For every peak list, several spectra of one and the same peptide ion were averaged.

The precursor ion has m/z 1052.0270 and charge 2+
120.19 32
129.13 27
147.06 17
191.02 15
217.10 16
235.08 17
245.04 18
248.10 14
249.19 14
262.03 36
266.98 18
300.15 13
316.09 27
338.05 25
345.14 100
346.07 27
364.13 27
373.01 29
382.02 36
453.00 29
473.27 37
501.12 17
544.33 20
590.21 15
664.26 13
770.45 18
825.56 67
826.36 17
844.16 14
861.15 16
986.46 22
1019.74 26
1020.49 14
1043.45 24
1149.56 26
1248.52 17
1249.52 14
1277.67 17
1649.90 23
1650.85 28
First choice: FSM[Oxidation]APFQ[Deamidated]QYTDLLAKPTK (confidence 98%)
Molecular formula: C97H147N21O29S | Share of listed intensity explained: 53% | Cleavages seen: 12 of 17 | Order taken from the database: F1-S2, P5-Q7, T10-D11
Assigned peaks: 129.13 is y1-H2O, 147.06 is y1, 217.10 is b2-H2O, 235.08 is b2, 248.10 is y2, 345.14 is y3, 364.13 is b3-H2O, 382.02 is b3, 453.00 is b4, 473.27 is y4, 544.33 is y5, 770.45 is y7, 825.56 is y14²⁺, 986.46 is y9, 1149.56 is y10, 1277.67 is y11, 1650.85 is y14

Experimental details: Biological source: Zea mays. Note that fragmentation was by HCD. Expect fragment mass errors of up to 0.5 m/z.